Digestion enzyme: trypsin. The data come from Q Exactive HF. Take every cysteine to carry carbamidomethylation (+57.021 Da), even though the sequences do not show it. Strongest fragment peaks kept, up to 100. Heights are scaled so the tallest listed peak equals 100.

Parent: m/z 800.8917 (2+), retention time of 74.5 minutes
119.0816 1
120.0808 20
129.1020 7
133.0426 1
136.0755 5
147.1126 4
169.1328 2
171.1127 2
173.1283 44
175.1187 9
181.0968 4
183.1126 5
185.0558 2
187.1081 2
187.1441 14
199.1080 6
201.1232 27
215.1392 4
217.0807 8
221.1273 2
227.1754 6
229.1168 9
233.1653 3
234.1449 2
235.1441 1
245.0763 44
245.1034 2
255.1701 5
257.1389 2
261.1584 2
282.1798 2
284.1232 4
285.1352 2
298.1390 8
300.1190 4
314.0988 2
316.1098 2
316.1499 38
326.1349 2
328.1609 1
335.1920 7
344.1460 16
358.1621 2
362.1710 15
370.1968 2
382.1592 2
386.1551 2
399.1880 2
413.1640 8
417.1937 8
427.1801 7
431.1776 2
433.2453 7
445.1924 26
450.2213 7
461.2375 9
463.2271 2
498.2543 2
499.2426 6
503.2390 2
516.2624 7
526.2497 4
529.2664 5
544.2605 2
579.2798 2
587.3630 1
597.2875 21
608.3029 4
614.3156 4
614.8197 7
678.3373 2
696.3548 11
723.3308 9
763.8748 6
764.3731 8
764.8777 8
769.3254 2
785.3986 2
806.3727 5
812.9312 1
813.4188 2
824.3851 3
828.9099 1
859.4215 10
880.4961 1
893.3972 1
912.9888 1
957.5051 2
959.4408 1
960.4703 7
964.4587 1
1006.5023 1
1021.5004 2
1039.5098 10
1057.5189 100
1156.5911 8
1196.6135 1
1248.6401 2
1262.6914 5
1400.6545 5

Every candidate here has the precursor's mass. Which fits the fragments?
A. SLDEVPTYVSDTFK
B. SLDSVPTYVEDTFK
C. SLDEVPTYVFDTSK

Option C. b and y ions matched to peaks: 13 for A, 4 for B and 16 for C.

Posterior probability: 0.99
What each peak is: 120.0808 -> imm F | 129.1020 -> y1-H2O | 136.0755 -> imm Y | 147.1126 -> y1 | 171.1127 -> int PT-CO | 173.1283 -> a2 | 181.0968 -> int PT-H2O | 183.1126 -> b2-H2O | 199.1080 -> int PT | 201.1232 -> b2 | 217.0807 -> int DT | 229.1168 -> int LD | 234.1449 -> y2 | 245.0763 -> int DE | 298.1390 -> b3-H2O | 316.1499 -> b3 | 326.1349 -> int DEV-H2O | 335.1920 -> y3 | 344.1460 -> int DEV | 358.1621 -> int LDE | 362.1710 -> int PTY | 427.1801 -> b4-H2O | 445.1924 -> b4 | 450.2213 -> y4 | 461.2375 -> int VPTY | 516.2624 -> a5 | 526.2497 -> b5-H2O | 529.2664 -> y9^2+ | 544.2605 -> b5 | 579.2798 -> y5-H2O | 597.2875 -> y5 | 608.3029 -> int PTYVF | 696.3548 -> y6 | 723.3308 -> int PTYVFD | 859.4215 -> y7 | 960.4703 -> y8 | 1039.5098 -> y9-H2O | 1057.5189 -> y9 | 1156.5911 -> y10 | 1400.6545 -> y12